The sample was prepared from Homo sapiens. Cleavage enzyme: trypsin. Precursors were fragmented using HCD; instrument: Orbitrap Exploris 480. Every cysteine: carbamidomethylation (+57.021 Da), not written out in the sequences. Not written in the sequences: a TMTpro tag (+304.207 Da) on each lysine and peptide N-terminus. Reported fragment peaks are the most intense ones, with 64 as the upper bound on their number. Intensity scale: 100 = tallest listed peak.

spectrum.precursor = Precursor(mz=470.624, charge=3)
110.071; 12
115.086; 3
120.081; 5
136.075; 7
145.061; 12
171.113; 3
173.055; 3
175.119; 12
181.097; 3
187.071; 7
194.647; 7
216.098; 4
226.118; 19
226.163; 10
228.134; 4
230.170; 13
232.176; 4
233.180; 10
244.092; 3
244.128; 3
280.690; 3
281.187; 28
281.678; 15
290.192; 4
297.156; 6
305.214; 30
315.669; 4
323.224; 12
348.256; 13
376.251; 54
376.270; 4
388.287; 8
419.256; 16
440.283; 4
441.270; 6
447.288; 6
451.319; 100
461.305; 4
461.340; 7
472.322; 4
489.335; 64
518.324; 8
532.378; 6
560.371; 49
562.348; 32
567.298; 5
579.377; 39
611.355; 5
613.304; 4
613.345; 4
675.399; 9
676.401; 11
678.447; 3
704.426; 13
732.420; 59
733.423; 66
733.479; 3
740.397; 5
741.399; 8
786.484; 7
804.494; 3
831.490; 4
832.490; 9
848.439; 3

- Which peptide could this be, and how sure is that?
  ALADGVQK 99%

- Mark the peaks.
  y1 451.319, y1++ 226.163, y2 579.377, y2++ 290.192, y3 678.447, b1 376.251, b2 489.335, b3 560.371, b4 675.399, b5 732.420, b6 831.490, y2-NH3 562.348, y2-NH3++ 281.678, y5-H2O 832.490, a1 348.256, a2 461.340, a3 532.378, a5 704.426, int DG-CO 145.061, int DG 173.055, int AD 187.071, int VQ 228.134, int ADG 244.092, tag ion 305.214

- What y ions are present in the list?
  y1, y2 and y3.

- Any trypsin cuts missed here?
  There are none.